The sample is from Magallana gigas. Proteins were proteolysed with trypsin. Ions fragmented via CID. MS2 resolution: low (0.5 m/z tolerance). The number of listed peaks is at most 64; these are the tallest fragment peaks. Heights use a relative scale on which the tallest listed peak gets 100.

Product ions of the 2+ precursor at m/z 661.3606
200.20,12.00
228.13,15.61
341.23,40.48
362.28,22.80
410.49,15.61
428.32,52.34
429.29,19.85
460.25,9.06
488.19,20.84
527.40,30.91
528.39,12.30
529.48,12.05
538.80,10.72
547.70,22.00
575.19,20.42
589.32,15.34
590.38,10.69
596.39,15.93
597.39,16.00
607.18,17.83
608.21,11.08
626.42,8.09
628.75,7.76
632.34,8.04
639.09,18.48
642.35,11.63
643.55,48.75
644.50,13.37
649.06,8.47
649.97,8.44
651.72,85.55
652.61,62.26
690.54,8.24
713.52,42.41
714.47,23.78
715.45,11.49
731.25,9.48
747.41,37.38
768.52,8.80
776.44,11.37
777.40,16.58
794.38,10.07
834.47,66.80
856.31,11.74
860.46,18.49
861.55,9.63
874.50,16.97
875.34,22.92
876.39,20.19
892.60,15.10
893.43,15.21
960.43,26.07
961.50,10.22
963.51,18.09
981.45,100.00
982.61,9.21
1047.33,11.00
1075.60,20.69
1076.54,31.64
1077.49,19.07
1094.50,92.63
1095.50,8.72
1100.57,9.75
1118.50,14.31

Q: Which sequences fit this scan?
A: NILFSGTNISAGK (99%)

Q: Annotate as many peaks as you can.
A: 981.45: y10, 1094.50: y11, 834.47: y9, 341.23: b3, 747.41: y8, 960.43: b9, 362.28: y4, 488.19: b4, 575.19: b5, 228.13: b2, 589.32: y6, 1118.50: b11, 961.50: b9 isotope, 1100.57: b11-H2O, 982.61: y10 isotope, 460.25: a4, 1095.50: y11 isotope, 632.34: b6

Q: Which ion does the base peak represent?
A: The annotation at m/z 981.45 is y10, which stands for the last 10 residues (FSGTNISAGK), charge 1+.

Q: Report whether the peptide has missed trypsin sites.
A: Missed sites: 0.